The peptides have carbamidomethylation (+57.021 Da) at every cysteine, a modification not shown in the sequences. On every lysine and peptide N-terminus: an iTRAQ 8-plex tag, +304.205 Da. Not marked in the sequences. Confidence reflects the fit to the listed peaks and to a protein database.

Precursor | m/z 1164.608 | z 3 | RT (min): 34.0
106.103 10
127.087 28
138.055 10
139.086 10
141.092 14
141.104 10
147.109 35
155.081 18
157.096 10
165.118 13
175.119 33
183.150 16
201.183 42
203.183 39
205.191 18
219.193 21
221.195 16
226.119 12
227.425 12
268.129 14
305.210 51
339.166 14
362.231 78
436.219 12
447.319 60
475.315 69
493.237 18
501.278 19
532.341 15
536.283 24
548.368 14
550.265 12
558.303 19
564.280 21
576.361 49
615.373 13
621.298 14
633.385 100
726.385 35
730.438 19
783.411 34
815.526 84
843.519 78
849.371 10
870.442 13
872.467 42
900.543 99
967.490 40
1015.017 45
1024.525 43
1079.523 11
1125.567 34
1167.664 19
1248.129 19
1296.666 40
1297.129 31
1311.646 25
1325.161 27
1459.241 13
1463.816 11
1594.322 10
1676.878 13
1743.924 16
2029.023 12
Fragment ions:
y1 +R 175.119
y5 501.278
y6 +G 558.303
y8 +PA 726.385
y9 +G 783.411
y10 +S 870.442
y11 +P 967.490
y12 +G 1024.525
y13 +T 1125.567
y15 +GE 1311.646
y16 +K 1743.924
y16++ 872.467
y19 +P(+15.99)GD 2029.023
y19++ 1015.017
y25++ 1248.129
y26++ +P 1296.666
y27++ +G 1325.161
b1 +G 362.231
b2 +L 475.315
b3 +T 576.361
b4 +G 633.385
b5 +P 730.438
b6 +I 843.519
b7 +G 900.543
b10 +PP(+15.99)G 1167.664
b14 1463.816
b4-H2O 615.373
b27-NH3++ 1459.241
a2 447.319
a3 548.368
a6 815.526
internal-GP-CO 127.087
internal-GP 155.081
internal-GPA 226.119
internal-GPP(+15.99) 268.129
internal-P(+15.99)GPA 339.166
internal-PP(+15.99)GPA 436.219
internal-PP(+15.99)GPAG 493.237
tag ion 305.210
Interpretation: GLTGPIGPP(+15.99)GPAGAP(+15.99)GDKGETGPSGPAGPTGAR - 70%
Measured neutral mass: 3490.802 Da

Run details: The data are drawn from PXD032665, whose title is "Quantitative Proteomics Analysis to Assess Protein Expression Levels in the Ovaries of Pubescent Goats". The sample was taken from Capra hircus. Enzyme: trypsin. MS used: Q Exactive HF.